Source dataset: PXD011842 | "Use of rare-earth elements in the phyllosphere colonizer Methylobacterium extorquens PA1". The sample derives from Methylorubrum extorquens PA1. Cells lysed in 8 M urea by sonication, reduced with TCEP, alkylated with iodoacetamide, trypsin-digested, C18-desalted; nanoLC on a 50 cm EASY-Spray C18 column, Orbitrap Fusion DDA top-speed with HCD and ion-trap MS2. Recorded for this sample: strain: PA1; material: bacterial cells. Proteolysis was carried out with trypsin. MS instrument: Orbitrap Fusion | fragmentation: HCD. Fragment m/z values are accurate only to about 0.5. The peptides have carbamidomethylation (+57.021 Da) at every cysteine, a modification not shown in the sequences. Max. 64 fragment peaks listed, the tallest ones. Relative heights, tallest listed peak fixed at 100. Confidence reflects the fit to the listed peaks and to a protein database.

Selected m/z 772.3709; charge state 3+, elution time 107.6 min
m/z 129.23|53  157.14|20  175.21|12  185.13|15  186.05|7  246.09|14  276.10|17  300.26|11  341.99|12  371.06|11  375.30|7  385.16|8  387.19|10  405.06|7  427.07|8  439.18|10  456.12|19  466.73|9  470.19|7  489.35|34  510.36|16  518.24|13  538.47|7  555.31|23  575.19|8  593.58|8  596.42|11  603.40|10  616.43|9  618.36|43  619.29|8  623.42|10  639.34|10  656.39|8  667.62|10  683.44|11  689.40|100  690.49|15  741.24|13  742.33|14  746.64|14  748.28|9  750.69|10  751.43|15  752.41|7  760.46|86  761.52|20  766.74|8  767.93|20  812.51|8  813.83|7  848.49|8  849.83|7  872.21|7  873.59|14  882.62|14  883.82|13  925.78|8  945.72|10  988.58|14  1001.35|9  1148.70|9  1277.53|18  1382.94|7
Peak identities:
175.21 y1
246.09 y2
375.30 y3
489.35 y4
618.36 y5
689.40 y6
760.46 y7
873.59 y8
988.58 y9
1148.70 y10
1277.53 y11
639.34 y11++
157.14 b1
555.31 b5
683.44 b6
812.51 b7
813.83 b14++
849.83 b15++
742.33 y7-H2O
872.21 y15-H2O++
439.18 b4-NH3
538.47 b5-NH3
129.23 a1
575.19 y10++ or b10-H2O++
766.74 p-H2O+++
619.29 y5 isotope
690.49 y6 isotope
761.52 y7 isotope
Putative IDs:
1) (carb)-IGQNVQEIIECDLAAENEAR | very likely, 85%
Elemental formula: C94H155N29O37S
Share of listed intensity explained: 60%
Bond coverage: 15 of 19
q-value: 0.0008
From protein: Bacterioferritin (bfr, A0A1S1P7U4)
Protein positions: 79-98